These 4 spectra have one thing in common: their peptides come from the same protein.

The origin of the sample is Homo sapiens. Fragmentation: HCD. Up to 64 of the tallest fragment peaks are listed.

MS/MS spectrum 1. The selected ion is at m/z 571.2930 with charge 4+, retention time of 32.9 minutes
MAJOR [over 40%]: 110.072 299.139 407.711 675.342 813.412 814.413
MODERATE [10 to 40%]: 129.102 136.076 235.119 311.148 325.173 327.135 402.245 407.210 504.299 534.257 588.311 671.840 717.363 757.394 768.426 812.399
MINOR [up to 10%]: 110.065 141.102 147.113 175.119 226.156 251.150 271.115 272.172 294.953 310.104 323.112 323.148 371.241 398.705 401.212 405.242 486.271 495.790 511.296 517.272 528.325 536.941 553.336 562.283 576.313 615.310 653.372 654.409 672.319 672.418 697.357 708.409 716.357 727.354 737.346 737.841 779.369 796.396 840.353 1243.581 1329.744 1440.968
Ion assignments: 175.119 = y1 +R | 402.245 = y3 +LN | 517.272 = y4 +D | 588.311 = y5 +A | 675.342 = y6 +S | 812.399 = y7 +H | 737.346 = y13++ | 235.119 = b2 +HP | 672.418 = b6 | 405.242 = b7++ +H | 654.409 = b6-H2O | 511.296 = b9-H2O++ | 110.072 = imm H | 737.841 = y13++ iso1
Peptide candidates:
  HPKPVLHMVSSEQHSADLNR (0.99)

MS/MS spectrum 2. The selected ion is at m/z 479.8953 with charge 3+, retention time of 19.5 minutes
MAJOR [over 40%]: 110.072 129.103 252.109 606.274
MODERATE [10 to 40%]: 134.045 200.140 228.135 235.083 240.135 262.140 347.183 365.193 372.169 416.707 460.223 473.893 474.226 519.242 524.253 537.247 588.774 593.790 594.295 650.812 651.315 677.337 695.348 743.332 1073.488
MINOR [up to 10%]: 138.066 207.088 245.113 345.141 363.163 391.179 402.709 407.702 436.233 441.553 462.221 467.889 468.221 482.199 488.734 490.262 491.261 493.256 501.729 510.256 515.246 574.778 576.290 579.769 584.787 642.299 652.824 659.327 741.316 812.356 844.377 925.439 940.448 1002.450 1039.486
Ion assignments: 134.045 = y1 +D | 262.140 = y2 +K | 391.179 = y3 +E | 462.221 = y4 +A | 519.242 = y5 +G | 606.274 = y6 +S | 743.332 = y7 +H | 372.169 = y7++ | 844.377 = y8 +T | 1002.450 = y10 +GT | 501.729 = y10++ | 1073.488 = y11 +A | 537.247 = y11++ | 593.790 = y12++ +I | 650.812 = y13++ +N | 252.109 = b2 +HN | 365.193 = b3 +I | 436.233 = b4 +A | 493.256 = b5 +G | 594.295 = b6 +T | 695.348 = b7 +T | 416.707 = b8++ +H | 460.223 = b9++ +S | 488.734 = b10++ +G | 524.253 = b11++ +A | 588.774 = b12++ +E | 652.824 = b13++ +K | 245.113 = y2-NH3 | 363.163 = y7-H2O++ | 584.787 = y12-H2O++ | 642.299 = y13-NH3++ | 235.083 = b2-NH3 | 347.183 = b3-H2O | 576.290 = b6-H2O | 677.337 = b7-H2O | 407.702 = b8-H2O++ | 515.246 = b11-H2O++ | 579.769 = b12-H2O++ | 473.893 = prec-H2O+++ | 200.140 = NI-CO internal | 228.135 = NI internal | 345.141 = SGAE internal | 110.072 = imm H | 474.226 = prec-H2O+++ iso1 | 651.315 = y13++ iso1
Peptide candidates:
  HNIAGTTHSGAEKD (0.99)

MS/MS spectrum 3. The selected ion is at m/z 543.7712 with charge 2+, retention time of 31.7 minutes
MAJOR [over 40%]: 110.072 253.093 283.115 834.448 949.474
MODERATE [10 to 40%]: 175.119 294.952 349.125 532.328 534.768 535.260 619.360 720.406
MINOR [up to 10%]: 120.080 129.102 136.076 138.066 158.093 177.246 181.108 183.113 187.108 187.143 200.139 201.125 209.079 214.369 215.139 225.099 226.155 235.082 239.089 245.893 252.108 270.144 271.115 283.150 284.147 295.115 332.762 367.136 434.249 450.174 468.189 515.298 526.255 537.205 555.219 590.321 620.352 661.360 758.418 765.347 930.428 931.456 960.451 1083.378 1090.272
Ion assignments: 175.119 = y1 +R | 532.328 = y4 +PLF | 619.360 = y5 +S | 720.406 = y6 +T | 834.448 = y7 +N | 949.474 = y8 +D | 253.093 = b2 +HD | 367.136 = b3 +N | 468.189 = b4 +T | 555.219 = b5 +S | 765.347 = b7 +PL | 158.093 = y1-NH3 | 515.298 = y4-NH3 | 931.456 = y8-H2O | 235.082 = b2-H2O | 349.125 = b3-H2O | 450.174 = b4-H2O | 537.205 = b5-H2O | 225.099 = a2 | 534.768 = prec-H2O++ | 535.260 = prec-NH3++ | 110.072 = imm H | 120.080 = imm F
Peptide candidates:
  HDNTSPLFR (0.99)

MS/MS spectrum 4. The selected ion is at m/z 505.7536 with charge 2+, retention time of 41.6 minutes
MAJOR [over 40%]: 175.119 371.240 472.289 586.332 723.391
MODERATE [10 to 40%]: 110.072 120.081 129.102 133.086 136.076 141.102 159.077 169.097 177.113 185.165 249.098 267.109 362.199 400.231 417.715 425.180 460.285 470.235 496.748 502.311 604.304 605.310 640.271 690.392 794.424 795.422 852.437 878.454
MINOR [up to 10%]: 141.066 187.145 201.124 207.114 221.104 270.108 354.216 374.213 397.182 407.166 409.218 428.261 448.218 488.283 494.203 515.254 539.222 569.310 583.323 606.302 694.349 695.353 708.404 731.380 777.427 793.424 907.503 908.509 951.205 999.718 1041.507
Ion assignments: 175.119 = y1 +R | 371.240 = y3 +PV | 472.289 = y4 +T | 586.332 = y5 +N | 723.391 = y6 +H | 362.199 = y6++ | 852.437 = y7 +E | 470.235 = y8++ +S | 159.077 = b2 +AS | 425.180 = b4 +EH | 539.222 = b5 +N | 640.271 = b6 +T | 354.216 = y3-NH3 | 569.310 = y5-NH3 | 417.715 = y7-H2O++ | 141.066 = b2-H2O | 270.108 = b3-H2O | 407.166 = b4-H2O | 397.182 = a4 | 496.748 = prec-H2O++ | 249.098 = EH-H2O internal | 267.109 = EH internal | 110.072 = imm H
Peptide candidates:
  ASEHNTPVR (0.99)

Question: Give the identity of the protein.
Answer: Tyrosine-protein phosphatase non-receptor type 12 (PTPN12, Q05209).

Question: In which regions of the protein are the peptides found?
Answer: HPKPVLHMVSSEQHSADLNR (388-407), HDNTSPLFR (584-592), HNIAGTTHSGAEKD (653-666), ASEHNTPVR (688-696).

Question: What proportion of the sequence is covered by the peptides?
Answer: Coverage 7% (52/780 residues).